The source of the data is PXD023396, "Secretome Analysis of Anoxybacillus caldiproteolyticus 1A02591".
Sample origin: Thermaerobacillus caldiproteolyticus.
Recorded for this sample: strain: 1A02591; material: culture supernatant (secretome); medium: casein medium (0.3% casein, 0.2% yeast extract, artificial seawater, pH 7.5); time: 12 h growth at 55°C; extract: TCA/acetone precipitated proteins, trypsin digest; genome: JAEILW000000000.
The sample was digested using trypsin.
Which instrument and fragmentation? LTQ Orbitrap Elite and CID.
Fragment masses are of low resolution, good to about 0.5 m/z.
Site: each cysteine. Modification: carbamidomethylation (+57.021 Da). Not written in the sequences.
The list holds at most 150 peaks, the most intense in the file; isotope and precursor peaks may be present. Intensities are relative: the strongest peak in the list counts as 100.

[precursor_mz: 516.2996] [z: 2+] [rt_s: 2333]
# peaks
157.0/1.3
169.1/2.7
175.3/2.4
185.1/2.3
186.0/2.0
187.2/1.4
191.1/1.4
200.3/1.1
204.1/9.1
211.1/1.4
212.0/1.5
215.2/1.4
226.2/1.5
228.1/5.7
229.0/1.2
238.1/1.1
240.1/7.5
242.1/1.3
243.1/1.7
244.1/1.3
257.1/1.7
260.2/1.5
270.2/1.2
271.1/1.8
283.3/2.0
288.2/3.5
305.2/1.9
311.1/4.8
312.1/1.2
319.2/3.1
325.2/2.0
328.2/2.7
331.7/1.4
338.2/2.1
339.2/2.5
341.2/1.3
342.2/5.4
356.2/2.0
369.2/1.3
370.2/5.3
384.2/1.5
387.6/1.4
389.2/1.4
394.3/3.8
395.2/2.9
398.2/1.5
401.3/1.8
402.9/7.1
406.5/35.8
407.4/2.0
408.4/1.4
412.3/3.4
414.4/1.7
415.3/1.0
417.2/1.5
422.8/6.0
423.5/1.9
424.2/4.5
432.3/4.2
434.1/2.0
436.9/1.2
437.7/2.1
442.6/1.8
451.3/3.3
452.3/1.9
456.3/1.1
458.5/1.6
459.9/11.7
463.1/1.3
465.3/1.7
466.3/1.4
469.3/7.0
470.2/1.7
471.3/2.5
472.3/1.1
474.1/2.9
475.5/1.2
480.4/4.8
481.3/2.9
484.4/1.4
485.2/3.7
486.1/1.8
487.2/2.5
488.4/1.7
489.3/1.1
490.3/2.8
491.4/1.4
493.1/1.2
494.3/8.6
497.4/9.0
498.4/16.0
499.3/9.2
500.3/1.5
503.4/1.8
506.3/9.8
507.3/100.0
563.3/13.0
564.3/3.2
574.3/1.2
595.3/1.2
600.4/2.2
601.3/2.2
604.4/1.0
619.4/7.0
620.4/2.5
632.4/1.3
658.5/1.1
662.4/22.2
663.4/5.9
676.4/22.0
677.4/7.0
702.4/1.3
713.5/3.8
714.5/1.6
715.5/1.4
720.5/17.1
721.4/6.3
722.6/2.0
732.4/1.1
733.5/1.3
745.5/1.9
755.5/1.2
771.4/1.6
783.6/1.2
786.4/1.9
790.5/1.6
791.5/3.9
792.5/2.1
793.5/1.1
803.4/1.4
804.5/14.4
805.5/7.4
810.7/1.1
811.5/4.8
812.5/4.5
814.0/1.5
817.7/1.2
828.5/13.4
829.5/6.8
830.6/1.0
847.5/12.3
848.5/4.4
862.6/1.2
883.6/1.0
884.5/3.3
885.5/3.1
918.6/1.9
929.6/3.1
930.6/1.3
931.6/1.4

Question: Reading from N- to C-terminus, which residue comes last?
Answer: K, that is, lysine.

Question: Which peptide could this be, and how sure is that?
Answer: INKIMIDGK - high

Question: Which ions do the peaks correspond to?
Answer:
204.1 → y2
319.2 → y3
328.2 → a3
338.2 → b3-H2O
339.2 → b3-NH3
356.2 → b3
432.3 → y4
451.3 → b4-H2O
459.9 → y8++
469.3 → b4
470.2 → b4 isotope
507.3 → precursor-H2O++
563.3 → y5
564.3 → y5 isotope
600.4 → b5
676.4 → y6
677.4 → y6 isotope
713.5 → b6
714.5 → b6 isotope
804.5 → y7
805.5 → y7 isotope
811.5 → b7-NH3
828.5 → b7
829.5 → b7 isotope

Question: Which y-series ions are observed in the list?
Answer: y2, y3, y4, y5, y6, y7 and y8.

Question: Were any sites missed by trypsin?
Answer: Number missed: 1, directly after K3.

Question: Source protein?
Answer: Small ribosomal subunit protein uS7 (rpsG, A0A7V9Z9X6), residues 27 to 35.

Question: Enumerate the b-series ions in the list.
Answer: b3, b4, b5, b6 and b7.